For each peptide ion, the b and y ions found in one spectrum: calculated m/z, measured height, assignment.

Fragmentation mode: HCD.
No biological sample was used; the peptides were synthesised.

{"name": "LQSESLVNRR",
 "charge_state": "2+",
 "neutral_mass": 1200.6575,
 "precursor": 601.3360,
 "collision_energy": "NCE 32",
 "mz": [175.119,242.150,329.182,331.220,372.727,437.249,445.263,458.225,480.765,544.331,544.794,657.415,658.341,744.448,873.490,960.522,1027.553],
 "abundance": [97,100,15,7,98,11,9,6,33,5,60,6,2,18,4,49,22],
 "label": ["y1","b2","b3","y2","y6++","y7++","y3","b4","y8++","y4","y9++","y5","b6","y6","y7","y8","b9"]}

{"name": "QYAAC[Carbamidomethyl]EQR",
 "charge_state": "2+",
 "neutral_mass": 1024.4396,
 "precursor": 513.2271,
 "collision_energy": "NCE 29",
 "mz": [175.119,292.129,296.629,303.178,332.148,363.166,432.220,592.251,663.288,734.325,897.388],
 "abundance": [23,5,15,34,7,6,28,81,66,100,7],
 "label": ["y1","b2","y4++","y2","y5++","b3","y3","y4","y5","y6","y7"]}

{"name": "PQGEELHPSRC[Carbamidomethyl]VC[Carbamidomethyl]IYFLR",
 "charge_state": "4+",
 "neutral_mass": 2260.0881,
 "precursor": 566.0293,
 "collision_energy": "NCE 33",
 "mz": [175.119,226.119,283.140,288.203,299.671,396.188,412.183,431.200,435.271,490.916,517.566,536.603,541.225,555.261,566.281,574.297,598.335,609.615,617.312,643.828,654.309,660.326,679.333,687.344,696.333,711.419,722.019,735.871,775.846,791.368,804.400,832.388,860.942,871.449,925.464,970.518,989.985,1018.496,1130.549,1131.554],
 "abundance": [6,9,1,2,1,5,4,1,4,4,3,6,6,1,34,2,9,1,1,1,8,1,15,5,1,3,3,100,2,2,12,1,3,3,2,1,1,1,1,1],
 "label": ["y1","b2","b3","y2","y4++","b7++","b4","b11+++","y3","y11+++","b13+++","y12+++","b5","b14+++","b10++","y13+++","y4","b15+++","y14+++","y9++","b6","y15+++","y16+++","y10++","b17+++","y5","y17+++","y11++","b13++","b7","y12++","b14++","y13++","y6","y14++","y7","y15++","y16++","y8","b10"]}

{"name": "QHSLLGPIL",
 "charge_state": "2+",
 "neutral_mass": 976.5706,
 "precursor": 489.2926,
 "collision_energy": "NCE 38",
 "mz": [132.102,245.186,266.125,290.166,318.677,342.239,353.157,367.203,399.260,466.241,579.325,636.346,733.399,846.483],
 "abundance": [28,3,19,1,1,3,24,1,1,13,7,100,3,2],
 "label": ["y1","y2","b2","b5++","b6++","y3","b3","b7++","y4","b4","b5","b6","b7","b8"]}

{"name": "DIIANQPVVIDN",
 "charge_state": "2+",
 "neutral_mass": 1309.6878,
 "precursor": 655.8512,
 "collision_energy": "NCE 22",
 "mz": [133.061,229.118,248.088,342.202,361.172,413.239,460.240,527.282,559.309,655.341,656.361,752.394,784.420,851.462,898.463,950.531,969.500,1063.615,1082.584,1178.642],
 "abundance": [42,34,100,24,56,16,23,9,1,82,98,2,9,15,5,40,7,24,2,6],
 "label": ["y1","b2","y2","b3","y3","b4","y4","b5","y5","b6","y6","b7","y7","b8","y8","b9","y9","b10","y10","b11"]}

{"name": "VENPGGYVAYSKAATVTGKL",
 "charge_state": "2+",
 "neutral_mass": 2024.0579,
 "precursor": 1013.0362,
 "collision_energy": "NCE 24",
 "mz": [229.118,260.197,317.218,343.161,418.266,497.235,517.334,554.257,618.382,689.419,717.320,760.456,816.389,841.959,887.426,888.551,898.981,947.489,963.502,975.583,1050.489,1138.647,1209.684,1308.752,1407.690,1471.816,1607.806,1682.911],
 "abundance": [11,10,15,14,31,5,13,6,12,6,14,10,16,100,7,6,44,24,5,17,5,15,22,22,8,5,4,6],
 "label": ["b2","y2","y3","b3","y4","b5","y5","b6","y6","y7","b7","y8","b8","y17++","b9","y9","y18++","b19++","y19++","y10","b10","y11","y12","y13","b14","y14","b16","y17"]}

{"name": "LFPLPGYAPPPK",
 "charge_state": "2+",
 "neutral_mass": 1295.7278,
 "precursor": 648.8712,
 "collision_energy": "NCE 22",
 "mz": [147.113,244.166,261.160,341.218,358.213,413.727,438.271,470.269,471.297,509.308,518.795,568.349,592.329,672.372,729.393,788.434,826.446,859.471,939.530,956.524,1036.583,1053.577,1183.651],
 "abundance": [1,1,15,1,7,26,4,1,6,1,100,1,5,1,1,1,35,1,1,1,19,1,1],
 "label": ["y1","y2","b2","y3","b3","y8++","y4","y9++","b4","y5","y10++","b5","y11++","y6","y7","b7","y8","b8","y9","b9","y10","b10","y11"]}

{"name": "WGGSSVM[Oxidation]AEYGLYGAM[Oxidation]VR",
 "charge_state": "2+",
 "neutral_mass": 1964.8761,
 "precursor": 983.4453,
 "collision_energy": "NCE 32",
 "mz": [175.119,244.108,274.187,301.130,388.162,421.223,475.194,492.260,549.281,574.262,712.345,721.297,825.429,882.450,1045.514,1174.556,1245.593,1392.629,1491.697],
 "abundance": [23,17,16,23,23,9,5,7,59,8,68,6,19,94,100,68,79,54,9],
 "label": ["y1","b2","y2","b3","b4","y3","b5","y4","y5","b6","y6","b7","y7","y8","y9","y10","y11","y12","y13"]}

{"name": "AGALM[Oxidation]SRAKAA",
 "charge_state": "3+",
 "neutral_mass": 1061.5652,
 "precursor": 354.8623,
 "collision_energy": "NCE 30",
 "mz": [129.066,161.092,200.103,289.187,302.182,360.224,375.700,432.242,451.747,467.761,487.266,496.271,516.325,603.357,750.393,863.477],
 "abundance": [83,53,9,11,5,5,47,100,34,34,4,49,9,83,72,15],
 "label": ["b2","y2","b3","y3","y6++","y4","y7++","y8++","b9++","y9++","b10++","y10++","y5","y6","y7","y8"]}

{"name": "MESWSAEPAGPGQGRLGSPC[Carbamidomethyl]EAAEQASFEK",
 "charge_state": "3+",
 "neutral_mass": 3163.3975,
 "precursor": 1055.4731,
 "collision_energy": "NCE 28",
 "mz": [147.113,261.090,276.155,348.122,423.224,510.256,581.293,621.234,683.801,709.352,821.313,838.394,909.431,918.931,980.468,982.960,1011.471,1059.997,1088.508,1109.511,1124.027,1172.553,1237.074,1269.542,1272.593,1316.109,1366.594,1409.148,1452.665,1453.626,1836.854],
 "abundance": [5,28,6,29,9,18,13,3,5,9,4,9,9,8,9,3,3,14,21,6,5,100,10,2,10,12,9,3,3,9,3],
 "label": ["y1","b2","y2","b3","y3","y4","y5","b5","y12++","y6","b7","y7","y8","y17++","y9","y18++","y19++","y20++","y21++","y10","y22++","y23++","y24++","y11","y25++","y26++","y12","y27++","y28++","y13","y17"]}

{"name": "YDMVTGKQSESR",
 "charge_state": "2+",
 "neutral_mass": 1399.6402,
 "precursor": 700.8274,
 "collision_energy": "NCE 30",
 "mz": [175.119,262.151,279.098,367.693,391.194,396.204,410.138,446.728,478.226,496.262,509.206,561.782,606.284,610.254,619.296,667.276,734.379,791.401,795.371,892.448,923.429,991.517,1010.461,1122.557,1139.504,1237.584],
 "abundance": [4,21,38,1,2,2,42,17,10,16,7,53,22,5,21,1,10,51,1,100,2,22,1,10,4,2],
 "label": ["y1","y2","b2","y6++","y3","y7++","b3","y8++","y4","y9++","b4","y10++","y5","b5","y11++","b6","y6","y7","b7","y8","b8","y9","b9","y10","b10","y11"]}

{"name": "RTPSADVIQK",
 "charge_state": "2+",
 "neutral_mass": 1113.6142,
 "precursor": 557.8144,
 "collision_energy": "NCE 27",
 "mz": [147.113,275.171,364.190,388.255,420.732,429.240,484.762,487.324,513.278,602.351,628.305,727.373,840.457,857.473,958.520,968.516],
 "abundance": [33,41,14,14,14,2,4,39,3,3,69,68,100,6,7,55],
 "label": ["y1","y2","b7++","y3","b8++","y8++","b9++","y4","b5","y5","b6","b7","b8","y8","y9","b9"]}

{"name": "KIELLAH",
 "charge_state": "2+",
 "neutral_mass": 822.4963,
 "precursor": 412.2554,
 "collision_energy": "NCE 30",
 "mz": [156.077,227.114,242.186,340.198,371.229,453.282,582.325,597.397,668.434,695.409],
 "abundance": [100,16,4,6,1,5,26,2,7,16],
 "label": ["y1","y2","b2","y3","b3","y4","y5","b5","b6","y6"]}

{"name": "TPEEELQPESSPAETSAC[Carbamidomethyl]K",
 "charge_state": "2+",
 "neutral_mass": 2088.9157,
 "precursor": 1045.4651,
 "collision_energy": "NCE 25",
 "mz": [147.113,199.108,307.143,328.150,378.181,457.193,465.213,566.260,586.235,632.280,695.303,696.309,699.320,766.340,817.372,827.378,863.393,881.894,924.431,946.415,950.425,994.941,1037.457,1053.474,1140.505,1166.499,1227.538,1263.552,1391.611,1395.627,1504.695,1524.670,1625.718,1633.737,1762.780,1783.787,1891.823],
 "abundance": [1,1,3,2,2,5,3,5,11,1,2,1,17,1,1,55,10,1,1,1,6,4,8,2,2,2,4,100,11,1,6,1,1,2,1,1,1],
 "label": ["y1","b2","y2","b3","y3","b4","y4","y5","b5","y12++","y6","y13++","b6","y7","y15++","b7","y8","y16++","b8","y17++","y9","y18++","y10","b9","b10","y11","b11","y12","y13","b13","y14","b14","b15","y15","y16","b17","y17"]}